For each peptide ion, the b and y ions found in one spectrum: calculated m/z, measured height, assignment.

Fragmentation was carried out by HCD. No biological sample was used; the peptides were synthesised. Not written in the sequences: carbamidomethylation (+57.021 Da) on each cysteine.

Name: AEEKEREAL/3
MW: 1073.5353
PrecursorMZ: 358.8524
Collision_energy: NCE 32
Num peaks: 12
132.1019 65 y1
201.0870 40 b2
203.1390 15 y2
372.1878 12 b6(2+)
373.2138 16 y6(2+)
436.7090 36 b7(2+)
458.2245 20 b4
488.2827 39 y4
617.3253 100 y5
743.3682 22 b6
745.4203 63 y6
874.4629 9 y7

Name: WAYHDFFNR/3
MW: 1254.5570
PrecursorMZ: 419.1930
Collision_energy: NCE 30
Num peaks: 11
175.1190 14 y1
258.1237 2 b2
289.1619 20 y2
418.1959 100 y6(2+)
436.2303 41 y3
499.7276 12 y7(2+)
535.2462 20 y8(2+)
541.2300 2 b8(2+)
583.2987 60 y4
698.3256 88 y5
835.3846 27 y6

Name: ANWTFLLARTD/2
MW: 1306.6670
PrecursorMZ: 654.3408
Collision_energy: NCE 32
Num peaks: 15
134.0448 1 y1
186.0873 32 b2
235.0925 8 y2
372.1666 18 b3
391.1936 23 y3
462.2307 58 y4
473.2143 9 b4
575.3148 67 y5
620.2827 2 b5
688.3988 73 y6
733.3668 3 b6
835.4672 100 y7
936.5149 78 y8
1073.5891 4 b9
1122.5942 23 y9

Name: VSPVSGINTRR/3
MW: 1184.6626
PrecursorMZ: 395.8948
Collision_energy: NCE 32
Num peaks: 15
175.1190 32 y1
187.1077 15 b2
273.6590 1 y4(2+)
284.1605 6 b3
330.2010 1 y5(2+)
358.7117 9 y6(2+)
402.2278 100 y7(2+)
451.7620 82 y8(2+)
500.2883 76 y9(2+)
543.8044 22 y10(2+)
546.3107 4 y4
659.3947 1 y5
716.4162 3 y6
803.4482 11 y7
902.5167 3 y8

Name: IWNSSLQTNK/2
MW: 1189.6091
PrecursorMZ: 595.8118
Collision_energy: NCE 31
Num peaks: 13
147.1128 3 y1
261.1557 7 y2
300.1707 31 b2
362.2034 16 y3
414.2136 4 b3
490.2620 9 y4
501.2456 1 b4
539.2698 3 y9(2+)
603.3461 9 y5
690.3781 14 y6
777.4101 35 y7
891.4531 100 y8
1077.5323 21 y9

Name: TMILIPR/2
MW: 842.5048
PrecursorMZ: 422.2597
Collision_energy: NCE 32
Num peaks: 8
175.1190 7 y1
233.0954 32 b2
272.1717 23 y2
346.1795 5 b3
385.2558 21 y3
498.3398 72 y4
611.4239 100 y5
742.4644 6 y6

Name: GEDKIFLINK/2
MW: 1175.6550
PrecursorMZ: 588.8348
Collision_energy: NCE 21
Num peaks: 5
261.1557 33 y2
495.8028 100 y8(2+)
634.3923 67 y5
747.4763 33 y6
916.5139 33 b8

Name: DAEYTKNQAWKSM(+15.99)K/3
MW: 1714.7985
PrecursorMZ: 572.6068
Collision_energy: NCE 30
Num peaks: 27
147.1128 10 y1
187.0713 100 b2
255.1412 1 y4(2+)
294.1482 4 y2
316.1139 54 b3
348.1809 7 y5(2+)
381.1802 27 y3
383.6995 4 y6(2+)
411.6851 3 b7(2+)
475.7143 7 b8(2+)
479.1772 4 b4
504.7502 9 y8(2+)
509.2752 21 y4
568.7977 28 y9(2+)
580.2249 3 b5
619.3215 66 y10(2+)
695.3545 28 y5
700.8532 97 y11(2+)
765.3745 69 y12(2+)
766.3916 24 y6
785.3538 1 b13(2+)
800.8931 3 y13(2+)
822.3629 3 b7
894.4502 3 y7
950.4214 3 b8
1008.4931 7 y8
1021.4585 4 b9

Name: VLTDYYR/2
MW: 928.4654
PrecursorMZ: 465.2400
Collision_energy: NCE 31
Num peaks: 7
175.1190 11 y1
213.1598 17 b2
338.1823 4 y2
501.2456 38 y3
616.2725 18 y4
717.3203 100 y5
830.4043 20 y6

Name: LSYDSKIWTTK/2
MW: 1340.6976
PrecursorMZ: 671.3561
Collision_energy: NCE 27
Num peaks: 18
147.1128 32 y1
201.1234 24 b2
248.1605 14 y2
349.2082 15 y3
432.2529 9 y7(2+)
479.2137 9 b4
489.7664 8 y8(2+)
535.2875 20 y4
571.2980 79 y9(2+)
614.8140 100 y10(2+)
648.3715 15 y5
694.3406 9 b6
807.4247 16 b7
863.4985 27 y7
978.5255 38 y8
1094.5516 10 b9
1141.5887 37 y9
1228.6208 9 y10

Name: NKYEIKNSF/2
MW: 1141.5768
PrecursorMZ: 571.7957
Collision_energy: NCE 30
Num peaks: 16
166.0863 17 y1
243.1452 56 b2
253.1183 31 y2
367.1612 11 y3
406.2085 43 b3
445.7402 9 b7(2+)
489.2562 15 b8(2+)
495.2562 54 y4
514.7742 39 y8(2+)
535.2511 21 b4
608.3402 39 y5
648.3351 45 b5
737.3828 38 y6
776.4301 14 b6
890.4730 4 b7
900.4462 100 y7

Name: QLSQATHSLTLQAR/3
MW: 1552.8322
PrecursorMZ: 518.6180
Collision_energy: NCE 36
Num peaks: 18
175.1190 15 y1
242.1499 7 b2
246.1561 7 y2
329.1819 4 b3
374.2146 17 y3
463.2643 26 y8(2+)
487.2987 26 y4
513.7881 7 y9(2+)
549.3067 9 y10(2+)
588.3464 63 y5
613.3360 1 y11(2+)
656.8521 18 y12(2+)
701.4304 42 y6
713.3940 1 y13(2+)
788.4625 100 y7
925.5214 26 y8
1026.5691 11 y9
1097.6062 8 y10

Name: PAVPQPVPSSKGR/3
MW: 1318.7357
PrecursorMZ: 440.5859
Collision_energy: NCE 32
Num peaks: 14
169.0972 17 b2
175.1190 2 y1
232.1404 1 y2
268.1656 15 b3
316.1797 11 y6(2+)
365.2183 3 b4
414.2403 1 y8(2+)
447.2674 3 y4
493.2769 56 b5
526.7960 2 y10(2+)
534.2994 7 y5
631.3522 100 y6
730.4206 2 y7
827.4734 21 y8

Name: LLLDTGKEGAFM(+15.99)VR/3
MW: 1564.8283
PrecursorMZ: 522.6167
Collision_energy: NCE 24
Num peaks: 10
227.1754 21 b2
340.2595 1 b3
505.7580 3 y9(2+)
556.2819 13 y10(2+)
568.2912 2 y4
613.7953 27 y11(2+)
670.3373 100 y12(2+)
696.3497 3 y6
726.8794 15 y13(2+)
825.3923 3 y7